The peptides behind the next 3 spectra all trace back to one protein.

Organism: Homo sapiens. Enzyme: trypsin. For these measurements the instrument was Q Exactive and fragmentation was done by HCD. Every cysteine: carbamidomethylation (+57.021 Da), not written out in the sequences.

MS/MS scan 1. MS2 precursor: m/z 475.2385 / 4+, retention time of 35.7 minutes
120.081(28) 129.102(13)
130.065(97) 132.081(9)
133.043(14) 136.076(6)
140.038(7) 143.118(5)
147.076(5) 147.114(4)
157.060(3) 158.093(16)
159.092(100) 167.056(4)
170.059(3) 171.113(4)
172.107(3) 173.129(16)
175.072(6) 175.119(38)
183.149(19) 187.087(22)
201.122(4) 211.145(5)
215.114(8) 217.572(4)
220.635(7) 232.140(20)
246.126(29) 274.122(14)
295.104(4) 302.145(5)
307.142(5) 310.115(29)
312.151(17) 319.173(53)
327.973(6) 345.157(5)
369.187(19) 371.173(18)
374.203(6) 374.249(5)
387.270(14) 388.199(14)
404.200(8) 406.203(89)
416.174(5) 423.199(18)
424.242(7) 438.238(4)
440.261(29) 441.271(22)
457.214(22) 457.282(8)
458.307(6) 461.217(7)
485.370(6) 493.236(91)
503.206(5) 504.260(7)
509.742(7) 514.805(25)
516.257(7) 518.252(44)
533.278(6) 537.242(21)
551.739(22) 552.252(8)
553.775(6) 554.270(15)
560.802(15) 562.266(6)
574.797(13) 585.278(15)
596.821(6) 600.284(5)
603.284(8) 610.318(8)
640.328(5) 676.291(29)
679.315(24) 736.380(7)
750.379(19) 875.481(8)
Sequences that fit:
- DGHLNKPICIAWSSSGR (prob. 0.99)
Assigned peaks: y1 175.119; y2 232.140; y3 319.173; y4 406.203; y5 493.236; y6 679.315; b3 310.115; b4 423.199; b5 537.242; b8 875.481; b8 2+ 438.238; b9 2+ 518.252; b10 2+ 574.797; b11 2+ 610.318; y1-NH3 158.093; y2-NH3 215.114; y3-NH3 302.145; b9-NH3 2+ 509.742; int SS-CO 147.076; int SS-H2O 157.060; int SS 175.072; int PI-CO 183.149; int PI 211.145; int IC-CO 246.126; int IC 274.122; int CIA 345.157; int PIC 371.173; imm C(cam) 133.043; imm W 159.092

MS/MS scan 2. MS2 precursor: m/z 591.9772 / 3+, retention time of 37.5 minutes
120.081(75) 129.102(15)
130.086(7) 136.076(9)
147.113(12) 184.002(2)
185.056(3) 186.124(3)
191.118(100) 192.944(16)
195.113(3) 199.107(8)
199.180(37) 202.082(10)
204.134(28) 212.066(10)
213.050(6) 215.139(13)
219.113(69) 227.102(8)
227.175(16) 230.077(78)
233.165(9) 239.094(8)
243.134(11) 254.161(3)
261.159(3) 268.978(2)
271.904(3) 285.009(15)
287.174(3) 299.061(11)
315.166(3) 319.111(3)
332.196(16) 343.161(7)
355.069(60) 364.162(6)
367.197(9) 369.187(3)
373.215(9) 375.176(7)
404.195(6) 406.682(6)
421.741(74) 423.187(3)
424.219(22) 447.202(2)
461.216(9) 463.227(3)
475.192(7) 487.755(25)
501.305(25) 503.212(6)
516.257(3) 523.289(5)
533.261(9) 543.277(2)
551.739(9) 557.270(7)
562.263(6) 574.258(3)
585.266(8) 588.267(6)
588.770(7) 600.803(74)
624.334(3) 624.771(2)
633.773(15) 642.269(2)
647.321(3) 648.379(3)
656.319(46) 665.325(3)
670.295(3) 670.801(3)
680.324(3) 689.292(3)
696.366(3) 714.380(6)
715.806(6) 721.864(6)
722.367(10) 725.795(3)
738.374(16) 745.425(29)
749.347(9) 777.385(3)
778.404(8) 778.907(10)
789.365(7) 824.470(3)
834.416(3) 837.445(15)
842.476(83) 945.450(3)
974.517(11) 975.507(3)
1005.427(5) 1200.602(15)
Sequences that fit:
- AFLIEPEHVNTVGYGK (prob. 0.99)
Assigned peaks: y1 147.113; y2 204.134; y3 367.197; y4 424.219; y5 523.289; y6 624.334; y7 738.374; y8 837.445; y9 2+ 487.755; y11 1200.602; y11 2+ 600.803; y12 2+ 665.325; y13 2+ 721.864; y14 2+ 778.404; b2 219.113; b3 332.196; y1-H2O 129.102; y1-NH3 130.086; y2-H2O 186.124; y10-H2O 2+ 543.277; y12-H2O 2+ 656.319; b14-NH3 2+ 777.385; a2 191.118; int EP-CO 199.107; int LI-CO 199.180; int IE-CO 215.139; int EP 227.102; int LI 227.175; int FL-CO 233.165; int IE 243.134; int FL 261.159; int VNT 315.166; int PEH 364.162; int PEHV 463.227; imm F 120.081; imm Y 136.076; y13 2+ iso1 722.367; y14 2+ iso1 778.907
Probable second peptide in the scan: DNLPPFPASVK, 2+, precursor 592.82. Ions: b2 230.077; b3 343.161; y5 501.305; y7 745.425; y8 842.476

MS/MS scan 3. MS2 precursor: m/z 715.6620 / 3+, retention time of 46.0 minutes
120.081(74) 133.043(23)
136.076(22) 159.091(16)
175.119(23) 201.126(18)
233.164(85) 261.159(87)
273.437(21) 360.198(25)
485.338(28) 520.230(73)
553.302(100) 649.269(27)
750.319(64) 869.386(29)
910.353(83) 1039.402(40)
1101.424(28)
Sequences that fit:
- LFFPASGSVSIECTECGQR (prob. 0.99)
Assigned peaks: y1 175.119; y3 360.198; y4 520.230; y5 649.269; y6 750.319; y7 910.353; y8 1039.402; y16 2+ 869.386; b2 261.159; a2 233.164; imm F 120.081; imm C(cam) 133.043

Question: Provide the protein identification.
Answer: Deubiquitinating protein VCPIP1 (VCPIP1, Q96JH7).

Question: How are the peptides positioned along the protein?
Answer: LFFPASGSVSIECTECGQR (58-76), AFLIEPEHVNTVGYGK (167-182), DGHLNKPICIAWSSSGR (336-352).

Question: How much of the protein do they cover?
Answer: 52/1222 residues (4%).